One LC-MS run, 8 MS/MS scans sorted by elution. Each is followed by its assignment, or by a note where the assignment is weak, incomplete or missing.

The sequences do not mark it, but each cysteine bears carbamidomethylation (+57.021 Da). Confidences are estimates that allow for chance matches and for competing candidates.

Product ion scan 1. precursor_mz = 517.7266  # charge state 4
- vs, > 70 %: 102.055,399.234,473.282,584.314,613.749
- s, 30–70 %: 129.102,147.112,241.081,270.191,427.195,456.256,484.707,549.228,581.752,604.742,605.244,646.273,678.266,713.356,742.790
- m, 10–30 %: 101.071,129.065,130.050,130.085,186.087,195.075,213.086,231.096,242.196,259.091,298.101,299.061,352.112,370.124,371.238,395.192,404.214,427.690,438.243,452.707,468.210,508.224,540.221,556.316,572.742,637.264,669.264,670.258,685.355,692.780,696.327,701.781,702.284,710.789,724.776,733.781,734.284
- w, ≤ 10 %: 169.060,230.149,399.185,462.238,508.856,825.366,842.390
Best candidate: RLEGQEEEEDNRDSSM[Oxidation]K
Certainty: 0.99
From protein: Chromogranin-A (CHGA, P10645) | Order not fixed by the main ion series: R1-L2, N11-D13, S14-M16
Fragment assignments: 147.11 is y1+ | 468.21 is y4+ | 427.20 is y7++ | 484.71 is y8++ | 549.23 is y9++ | 613.75 is y10++ | 678.27 is y11++ | 742.79 is y12++ | 270.19 is b2+ | 399.23 is b3+ | 456.26 is b4+ | 584.31 is b5+ | 713.36 is b6+ | 842.39 is b7+ | 129.10 is y1-H2O+ | 130.09 is y1-NH3+ | 230.15 is y2-CH4SO+ | 404.21 is y4-CH4SO+ | 395.19 is y7-CH4SO++ | 452.71 is y8-CH4SO++ | 540.22 is y9-H2O++ | 581.75 is y10-CH4SO++ | 604.74 is y10-H2O++ | 646.27 is y11-CH4SO++ | 669.26 is y11-H2O++ | 710.79 is y12-CH4SO++ | 733.78 is y12-H2O++ | 734.28 is y12-NH3++ | 438.24 is b4-H2O+ | 696.33 is b6-NH3+ | 825.37 is b7-NH3+ | 242.20 is a2+ | 371.24 is a3+ | 556.32 is a5+ | 186.09 is int. GQ | 231.10 is int. EE-CO | 241.08 is int. EE-H2O | 259.09 is int. EE | 101.07 is imm(Q) | 102.06 is imm(E) | 605.24 is y10-H2O++ iso1

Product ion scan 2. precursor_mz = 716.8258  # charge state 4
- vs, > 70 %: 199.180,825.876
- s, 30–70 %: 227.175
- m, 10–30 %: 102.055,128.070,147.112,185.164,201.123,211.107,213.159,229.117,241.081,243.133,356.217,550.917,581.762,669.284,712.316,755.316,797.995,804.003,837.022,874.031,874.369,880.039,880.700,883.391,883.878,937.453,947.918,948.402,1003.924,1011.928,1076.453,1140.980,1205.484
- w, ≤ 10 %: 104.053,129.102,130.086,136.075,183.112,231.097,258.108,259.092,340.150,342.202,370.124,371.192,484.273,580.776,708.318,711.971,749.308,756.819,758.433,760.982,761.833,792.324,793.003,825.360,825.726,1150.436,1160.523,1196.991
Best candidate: IIEVEEEQEDPYLN[Deamidated]DRCRGGGPCK
Certainty: 0.90
From protein: Fibulin-1 (FBLN1, P23142) | Order not fixed by the main ion series: P11-N14, D15-C23
Fragment assignments: 147.11 is y1+ | 581.76 is y10++ | 825.88 is y14++ | 550.92 is y14+++ | 883.39 is y15++ | 947.92 is y16++ | 1011.93 is y17++ | 1076.45 is y18++ | 1140.98 is y19++ | 760.98 is y19+++ | 1205.48 is y20++ | 804.00 is y20+++ | 837.02 is y21+++ | 880.04 is y22+++ | 227.18 is b2+ | 356.22 is b3+ | 129.10 is y1-H2O+ | 130.09 is y1-NH3+ | 874.37 is y8-NH3+ | 1196.99 is y20-NH3++ | 199.18 is a2+ | 712.32 is p-H2O++++ | 201.12 is int. EV-CO | 211.11 is int. EV-H2O | 229.12 is int. EV | 231.10 is int. EE-CO | 241.08 is int. EE-H2O | 243.13 is int. IE | 258.11 is int. EQ | 259.09 is int. EE | 342.20 is int. IEV | 102.06 is imm(E) | 136.08 is imm(Y)

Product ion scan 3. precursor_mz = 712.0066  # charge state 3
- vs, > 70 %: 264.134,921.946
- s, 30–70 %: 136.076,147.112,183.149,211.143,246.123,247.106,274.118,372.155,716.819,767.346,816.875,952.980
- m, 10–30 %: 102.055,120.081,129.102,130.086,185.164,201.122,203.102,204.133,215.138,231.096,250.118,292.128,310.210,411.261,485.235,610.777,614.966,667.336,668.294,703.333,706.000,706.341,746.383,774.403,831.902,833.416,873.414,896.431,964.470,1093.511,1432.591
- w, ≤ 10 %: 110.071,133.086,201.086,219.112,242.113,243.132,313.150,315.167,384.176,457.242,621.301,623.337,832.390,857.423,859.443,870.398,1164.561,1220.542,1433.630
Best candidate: QYPLVTPN[Deamidated]EERNVMEEGK
Certainty: 0.95
From protein: Coatomer subunit beta' (COPB2, P35606) | Order not fixed by the main ion series: Q1-Y2, E9-E16
Fragment assignments: 147.11 is y1+ | 204.13 is y2+ | 1220.54 is y10+ | 610.78 is y10++ | 668.29 is y11++ | 716.82 is y12++ | 767.35 is y13++ | 816.88 is y14++ | 873.41 is y15++ | 921.95 is y16++ | 614.97 is y16+++ | 292.13 is b2+ | 129.10 is y1-H2O+ | 130.09 is y1-NH3+ | 315.17 is y3-H2O+ | 274.12 is b2-H2O+ | 372.16 is b3-NH3+ | 485.24 is b4-NH3+ | 264.13 is a2+ | 706.00 is p-H2O+++ | 183.15 is int. PL-CO | 201.12 is int. VT | 211.14 is int. PL | 310.21 is int. PLV | 411.26 is int. PLVT | 623.34 is int. PLVTPN[Deamidated] | 102.06 is imm(E) | 136.08 is imm(Y)

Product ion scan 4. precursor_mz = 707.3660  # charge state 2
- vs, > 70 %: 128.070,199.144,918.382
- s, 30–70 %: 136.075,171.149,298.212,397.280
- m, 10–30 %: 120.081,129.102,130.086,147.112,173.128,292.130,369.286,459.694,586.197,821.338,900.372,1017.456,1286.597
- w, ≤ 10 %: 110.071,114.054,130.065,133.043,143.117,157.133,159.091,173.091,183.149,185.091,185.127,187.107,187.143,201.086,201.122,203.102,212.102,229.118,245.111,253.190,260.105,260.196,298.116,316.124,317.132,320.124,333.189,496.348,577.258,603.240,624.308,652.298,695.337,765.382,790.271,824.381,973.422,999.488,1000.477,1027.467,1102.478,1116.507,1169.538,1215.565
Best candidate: VVVVVPN[Deamidated]EEDWK
Certainty: 0.99
From protein: Heterogeneous nuclear ribonucleoprotein U-like protein 2 (HNRNPUL2, Q1KMD3) | Order not fixed by the main ion series: P6-E8, E9-D10
Fragment assignments: 147.11 is y1+ | 333.19 is y2+ | 577.26 is y4+ | 918.38 is y7+ | 459.69 is y7++ | 1017.46 is y8+ | 1116.51 is y9+ | 199.14 is b2+ | 298.21 is b3+ | 397.28 is b4+ | 496.35 is b5+ | 129.10 is y1-H2O+ | 130.09 is y1-NH3+ | 900.37 is y7-H2O+ | 171.15 is a2+ | 369.29 is a4+ | 586.20 is int. PN[Deamidated]EED | 159.09 is imm(W)

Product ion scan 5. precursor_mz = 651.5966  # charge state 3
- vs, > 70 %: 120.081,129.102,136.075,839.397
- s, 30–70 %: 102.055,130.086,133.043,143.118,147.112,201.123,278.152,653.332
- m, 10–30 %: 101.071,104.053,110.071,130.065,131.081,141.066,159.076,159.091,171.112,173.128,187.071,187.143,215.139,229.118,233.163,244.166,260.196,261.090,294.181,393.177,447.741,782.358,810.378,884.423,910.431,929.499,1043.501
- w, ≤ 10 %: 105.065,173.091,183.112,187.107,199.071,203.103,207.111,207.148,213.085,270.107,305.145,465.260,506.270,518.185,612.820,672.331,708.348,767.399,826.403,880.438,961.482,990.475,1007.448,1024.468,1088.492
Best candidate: GTECSFSCNAGEFLDMK
Certainty: 0.99
From protein: Endosome/lysosome-associated apoptosis and autophagy regulator 1 (ELAPOR1, Q6UXG2) | Order not fixed by the main ion series: G1-T2, E3-C8, G11-E12, F13-L14
Fragment assignments: 147.11 is y1+ | 278.15 is y2+ | 393.18 is y3+ | 653.33 is y5+ | 839.40 is y7+ | 910.43 is y8+ | 1024.47 is y9+ | 159.08 is b2+ | 129.10 is y1-H2O+ | 130.09 is y1-NH3+ | 1007.45 is y9-NH3+ | 141.07 is b2-H2O+ | 270.11 is b3-H2O+ | 131.08 is a2+ | 187.07 is int. GE | 201.12 is int. LD-CO | 229.12 is int. LD | 102.06 is imm(E) | 104.05 is imm(M) | 120.08 is imm(F) | 133.04 is imm(C(cam))

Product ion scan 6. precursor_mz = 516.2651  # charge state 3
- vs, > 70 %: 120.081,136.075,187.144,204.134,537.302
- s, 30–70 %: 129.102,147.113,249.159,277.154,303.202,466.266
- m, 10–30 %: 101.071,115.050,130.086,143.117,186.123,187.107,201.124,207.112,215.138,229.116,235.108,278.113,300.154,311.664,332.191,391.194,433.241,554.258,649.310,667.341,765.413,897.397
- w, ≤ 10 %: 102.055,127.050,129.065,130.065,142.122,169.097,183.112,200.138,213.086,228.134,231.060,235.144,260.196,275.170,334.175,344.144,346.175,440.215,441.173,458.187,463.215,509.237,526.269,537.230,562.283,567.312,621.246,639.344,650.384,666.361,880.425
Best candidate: LYYNLDDIAYVGK
Certainty: 0.99
From protein: Lipoamide acyltransferase component of branched-chain alpha-keto acid dehydrogenase complex, mitochondrial (DBT, P11182) | Order not fixed by the main ion series: L1-Y2
Fragment assignments: 147.11 is y1+ | 204.13 is y2+ | 303.20 is y3+ | 466.27 is y4+ | 537.30 is y5+ | 650.38 is y6+ | 765.41 is y7+ | 277.15 is b2+ | 440.22 is b3+ | 554.26 is b4+ | 667.34 is b5+ | 897.40 is b7+ | 129.10 is y1-H2O+ | 130.09 is y1-NH3+ | 186.12 is y2-H2O+ | 187.11 is y2-NH3+ | 537.23 is b4-NH3+ | 249.16 is a2+ | 526.27 is a4+ | 639.34 is a5+ | 200.14 is int. NL-CO | 201.12 is int. LD-CO | 207.11 is int. AY-CO | 228.13 is int. NL | 229.12 is int. LD | 231.06 is int. DD | 235.11 is int. AY | 278.11 is int. YN | 300.15 is int. DIA | 334.18 is int. AYV | 344.14 is int. LDD | 391.19 is int. YNL | 441.17 is int. YYN | 458.19 is int. NLDD | 463.22 is int. DIAY | 136.08 is imm(Y)

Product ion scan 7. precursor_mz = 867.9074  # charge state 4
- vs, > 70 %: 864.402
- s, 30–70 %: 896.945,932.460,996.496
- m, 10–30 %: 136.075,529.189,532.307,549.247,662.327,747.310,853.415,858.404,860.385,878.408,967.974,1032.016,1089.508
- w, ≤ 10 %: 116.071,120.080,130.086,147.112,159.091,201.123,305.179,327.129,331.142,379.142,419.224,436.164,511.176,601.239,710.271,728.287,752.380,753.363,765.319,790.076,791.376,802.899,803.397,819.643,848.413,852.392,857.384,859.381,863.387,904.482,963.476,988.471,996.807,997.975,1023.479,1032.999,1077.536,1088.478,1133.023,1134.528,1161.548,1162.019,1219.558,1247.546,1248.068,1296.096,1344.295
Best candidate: IGCFALSEPGN[Deamidated]GSDAGAASTTARAEGDSWVLNGTK
Certainty: 0.70
Not ruled out: IGCFALSEPGNGSDAGAASTTARAEGDSWVLNGTK with an M+1 precursor 0.25
Either deamidation, or the instrument picked a heavier isotope.
From protein: Short-chain specific acyl-CoA dehydrogenase, mitochondrial (ACADS, P16219)
Fragment assignments (first sequence): 147.11 is y1+ | 305.18 is y3+ | 419.22 is y4+ | 532.31 is y5+ | 904.48 is y8+ | 752.38 is y14++ | 802.90 is y15++ | 853.42 is y16++ | 896.95 is y17++ | 932.46 is y18++ | 967.97 is y19++ | 996.50 is y20++ | 1032.02 is y21++ | 1089.51 is y22++ | 1133.02 is y23++ | 1161.55 is y24++ | 1296.10 is y27++ | 864.40 is y27+++ | 331.14 is b3+ | 549.25 is b5+ | 662.33 is b6+ | 878.41 is b8+ | 130.09 is y1-NH3+ | 116.07 is y2-NH3++ | 1023.48 is y21-NH3++ | 860.39 is b8-H2O+ | 1088.48 is b23-NH3++ | 863.39 is p-H2O++++ | 201.12 is int. LS | 327.13 is int. PGN[Deamidated]G | 379.14 is int. CFA | 436.16 is int. GCFA | 529.19 is int. PGN[Deamidated]GSD | 120.08 is imm(F) | 159.09 is imm(W)

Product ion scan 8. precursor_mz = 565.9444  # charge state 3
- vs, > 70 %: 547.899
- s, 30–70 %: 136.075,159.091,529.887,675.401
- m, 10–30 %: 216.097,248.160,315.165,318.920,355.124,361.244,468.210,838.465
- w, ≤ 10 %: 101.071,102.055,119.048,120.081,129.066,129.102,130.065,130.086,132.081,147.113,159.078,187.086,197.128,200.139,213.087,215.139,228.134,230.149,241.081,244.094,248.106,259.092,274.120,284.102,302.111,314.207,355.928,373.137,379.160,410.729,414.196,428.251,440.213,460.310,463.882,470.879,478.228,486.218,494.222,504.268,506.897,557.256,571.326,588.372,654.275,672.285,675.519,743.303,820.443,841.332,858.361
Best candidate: EENLADWYSQVITK
Certainty: 0.99
From protein: Bifunctional glutamate/proline--tRNA ligase (EPRS1, P07814) | Order not fixed by the main ion series: none
Fragment assignments: 147.11 is y1+ | 248.16 is y2+ | 361.24 is y3+ | 460.31 is y4+ | 588.37 is y5+ | 675.40 is y6+ | 838.47 is y7+ | 259.09 is b2+ | 373.14 is b3+ | 486.22 is b4+ | 557.26 is b5+ | 672.29 is b6+ | 858.36 is b7+ | 129.10 is y1-H2O+ | 130.09 is y1-NH3+ | 230.15 is y2-H2O+ | 410.73 is y7-H2O++ | 241.08 is b2-H2O+ | 355.12 is b3-H2O+ | 468.21 is b4-H2O+ | 654.28 is b6-H2O+ | 841.33 is b7-NH3+ | 102.06 is a1+ | 197.13 is int. IT-H2O | 200.14 is int. NL-CO | 215.14 is int. IT | 216.10 is int. SQ | 228.13 is int. NL | 244.09 is int. EN | 274.12 is int. DW-CO | 302.11 is int. DW | 314.21 is int. VIT | 315.17 is int. SQV | 379.16 is int. YSQ | 414.20 is int. NLAD | 428.25 is int. SQVI | 478.23 is int. YSQV | 101.07 is imm(Q) | 136.08 is imm(Y) | 159.09 is imm(W)

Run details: The sample was taken from Homo sapiens. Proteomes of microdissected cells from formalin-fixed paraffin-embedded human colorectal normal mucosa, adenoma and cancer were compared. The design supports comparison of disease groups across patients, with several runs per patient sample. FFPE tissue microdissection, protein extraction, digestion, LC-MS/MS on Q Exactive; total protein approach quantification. Recorded for this sample: material: colorectal tissue, microdissected cells (FFPE); clinical group: normal mucosa. Cleaved with trypsin. Acquired with HCD fragmentation.